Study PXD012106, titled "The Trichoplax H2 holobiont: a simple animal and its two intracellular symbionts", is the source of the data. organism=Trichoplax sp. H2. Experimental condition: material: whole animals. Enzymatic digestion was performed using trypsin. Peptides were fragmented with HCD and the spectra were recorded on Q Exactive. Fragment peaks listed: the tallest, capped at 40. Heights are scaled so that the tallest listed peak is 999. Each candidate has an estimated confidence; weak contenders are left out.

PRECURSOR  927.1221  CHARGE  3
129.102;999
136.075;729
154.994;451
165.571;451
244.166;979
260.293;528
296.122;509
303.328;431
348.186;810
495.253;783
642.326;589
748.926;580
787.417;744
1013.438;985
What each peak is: y3 +SNK at 348.186, y4 +F at 495.253, y5 +F at 642.326, b9 at 1013.438, y1-H2O at 129.102, b3-H2O at 296.122
Best match: DPTLDLNDEPSGLLALDNMIFFSNK (0.60); or something unlisted (0.40)
Precursor neutral mass: 2778.344 Da